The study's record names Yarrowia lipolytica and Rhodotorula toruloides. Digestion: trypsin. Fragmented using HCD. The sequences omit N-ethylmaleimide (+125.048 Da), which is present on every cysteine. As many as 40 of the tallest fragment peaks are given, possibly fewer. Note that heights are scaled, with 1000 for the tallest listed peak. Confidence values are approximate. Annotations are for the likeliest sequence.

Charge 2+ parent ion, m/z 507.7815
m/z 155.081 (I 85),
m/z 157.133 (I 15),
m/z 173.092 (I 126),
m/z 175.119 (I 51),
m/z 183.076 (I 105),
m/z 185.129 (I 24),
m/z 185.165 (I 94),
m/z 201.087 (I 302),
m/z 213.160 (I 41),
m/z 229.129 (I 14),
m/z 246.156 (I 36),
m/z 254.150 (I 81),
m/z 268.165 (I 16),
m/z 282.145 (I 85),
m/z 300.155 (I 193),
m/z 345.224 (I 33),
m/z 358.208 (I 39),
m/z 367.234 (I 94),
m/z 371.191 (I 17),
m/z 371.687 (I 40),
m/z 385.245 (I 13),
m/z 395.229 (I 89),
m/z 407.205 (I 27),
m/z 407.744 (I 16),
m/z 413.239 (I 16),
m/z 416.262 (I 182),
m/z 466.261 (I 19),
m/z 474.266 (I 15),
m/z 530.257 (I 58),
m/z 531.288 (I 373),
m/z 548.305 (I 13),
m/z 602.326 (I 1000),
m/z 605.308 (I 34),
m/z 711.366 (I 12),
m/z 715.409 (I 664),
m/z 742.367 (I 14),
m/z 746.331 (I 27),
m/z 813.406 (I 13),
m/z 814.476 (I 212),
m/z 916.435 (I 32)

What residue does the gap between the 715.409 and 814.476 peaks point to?
The spacing of 99.067 matches valine (V), whose residue mass is 99.068.

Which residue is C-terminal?
Arginine (R)

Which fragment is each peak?
y1 +R (175.119) | y2 +A (246.156) | y3 +V (345.224) | y4 +A (416.262) | y5 +D (531.288) | y6 +A (602.326) | y7 +I (715.409) | y7(2+) (358.208) | y8 +V (814.476) | y8(2+) (407.744) | b2 +EA (201.087) | b3 +V (300.155) | b4 +I (413.239) | y2-NH3 (229.129) | b2-H2O (183.076) | b3-H2O (282.145) | b4-H2O (395.229) | b5-H2O (466.261) | a2 (173.092) | a4 (385.245) | int. IA-CO (157.133) | int. IA (185.129) | int. VI-CO (185.165) | int. VI (213.160) | int. IADA (371.191)

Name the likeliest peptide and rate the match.
EAVIADAVAR
Confidence: confident
Lower-ranked matches: none

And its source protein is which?
DNA polymerase (Rt10032_c01g0450, A0A511K7V3, Rhodotorula toruloides), residues 240 to 249; number of other genes with the same peptide: 2.

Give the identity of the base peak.
The ion y6 accounts for m/z 602.326: the last 6 residues (ADAVAR), charge 1+.

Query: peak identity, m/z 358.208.
You are looking at y7(2+) at m/z 358.208, which corresponds to the last 7 residues (IADAVAR), charge 2+.

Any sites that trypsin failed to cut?
The peptide contains none.